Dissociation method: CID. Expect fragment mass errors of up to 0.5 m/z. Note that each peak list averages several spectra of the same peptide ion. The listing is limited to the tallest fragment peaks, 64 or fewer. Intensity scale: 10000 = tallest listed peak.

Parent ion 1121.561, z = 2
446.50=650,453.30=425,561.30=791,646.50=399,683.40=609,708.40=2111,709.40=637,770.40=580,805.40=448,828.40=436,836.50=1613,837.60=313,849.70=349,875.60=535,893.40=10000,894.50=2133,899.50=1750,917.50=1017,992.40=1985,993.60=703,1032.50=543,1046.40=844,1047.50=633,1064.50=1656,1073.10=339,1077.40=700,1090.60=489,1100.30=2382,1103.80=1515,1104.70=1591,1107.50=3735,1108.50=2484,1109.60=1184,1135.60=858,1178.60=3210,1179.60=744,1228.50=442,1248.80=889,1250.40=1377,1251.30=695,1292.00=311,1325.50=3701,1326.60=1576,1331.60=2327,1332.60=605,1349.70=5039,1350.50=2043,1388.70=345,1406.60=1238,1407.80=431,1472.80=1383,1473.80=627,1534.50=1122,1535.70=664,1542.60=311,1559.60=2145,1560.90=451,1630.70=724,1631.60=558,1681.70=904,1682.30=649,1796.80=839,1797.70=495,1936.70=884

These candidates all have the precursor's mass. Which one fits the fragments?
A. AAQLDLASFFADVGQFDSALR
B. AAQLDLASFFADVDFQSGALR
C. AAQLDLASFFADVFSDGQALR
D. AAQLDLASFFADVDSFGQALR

Best fit: A

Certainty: very high
Peak annotations: 893.40 y8; 1349.70 b13; 1107.50 y10; 1325.50 y12; 1178.60 y11; 1108.50 y10 iso1; 1331.60 b13-H2O; 1559.60 y14; 894.50 y8 iso1; 708.40 y6; 1350.50 b13 iso1; 992.40 y9; 899.50 b9-H2O; 1064.50 b10; 836.50 y7; 1326.60 y12 iso1; 1472.80 y13; 1250.40 b12; 1406.60 b14; 1534.50 b15; 917.50 b9; 1681.70 b16; 1936.70 b19-H2O; 1135.60 b11; 1046.40 b10-H2O; 1796.80 b17; 561.30 y5; 1179.60 y11 iso1; 1630.70 y15; 993.60 y9 iso1; 1251.30 b12 iso1; 1535.70 b15 iso1; 709.40 y6 iso1; 1473.80 y13 iso1; 683.40 b7; 770.40 b8; 1631.60 y15 iso1; 1797.70 b17 iso1; 1090.60 y10-NH3; 1388.70 b14-H2O; 837.60 y7 iso1; 1542.60 y14-NH3